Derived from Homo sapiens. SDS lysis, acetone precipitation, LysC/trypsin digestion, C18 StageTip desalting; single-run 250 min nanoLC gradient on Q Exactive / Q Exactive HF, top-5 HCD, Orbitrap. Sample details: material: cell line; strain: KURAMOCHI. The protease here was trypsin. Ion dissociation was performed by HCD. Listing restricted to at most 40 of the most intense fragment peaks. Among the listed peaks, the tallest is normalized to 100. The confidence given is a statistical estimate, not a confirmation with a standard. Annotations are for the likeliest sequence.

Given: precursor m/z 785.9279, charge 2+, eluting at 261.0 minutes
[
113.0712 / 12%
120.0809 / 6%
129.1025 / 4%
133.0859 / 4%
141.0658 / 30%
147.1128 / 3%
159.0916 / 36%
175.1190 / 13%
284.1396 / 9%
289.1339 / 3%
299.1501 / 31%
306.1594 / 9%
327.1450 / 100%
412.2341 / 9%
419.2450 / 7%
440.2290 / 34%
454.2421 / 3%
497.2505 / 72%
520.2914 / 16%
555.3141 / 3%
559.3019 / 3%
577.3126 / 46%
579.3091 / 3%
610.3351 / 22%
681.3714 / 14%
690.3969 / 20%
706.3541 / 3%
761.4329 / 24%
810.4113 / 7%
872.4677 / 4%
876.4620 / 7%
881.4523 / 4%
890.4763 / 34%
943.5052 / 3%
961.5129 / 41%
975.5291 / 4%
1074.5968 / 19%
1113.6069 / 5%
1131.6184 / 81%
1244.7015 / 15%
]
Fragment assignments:
* 327.1450 = b2
* 1131.6184 = y11
* 497.2505 = b4
* 577.3126 = y5
* 961.5129 = y9
* 159.0916 = imm W
* 440.2290 = b3
* 890.4763 = y8
* 299.1501 = a2
* 141.0658 = b1
* 761.4329 = y7
* 610.3351 = b5
* 690.3969 = y6
* 1074.5968 = y10
* 520.2914 = y4
* 1244.7015 = y12
* 681.3714 = b6
* 175.1190 = y1
* 113.0712 = a1
* 412.2341 = a3
* 306.1594 = y2
* 419.2450 = y3
* 810.4113 = b7
* 1113.6069 = y11-H2O
* 881.4523 = b8
* 872.4677 = y8-H2O
* 943.5052 = y9-H2O
* 289.1339 = y2-NH3
* 559.3019 = y5-H2O
Candidate: (+43.01)-PWIGLAEALGTLMR
Assignment confidence: 0.99
Modified residues: carbamylation on the N-terminus; Chemical formula: C71H115N19O19S; Precursor error: +4.8 ppm; Bond coverage: 13 of 13; Source protein: D-3-phosphoglycerate dehydrogenase (PHGDH, O43175); Position in protein: 331-344; Neutral mass: 1569.841 Da; Stretches of unproven order: none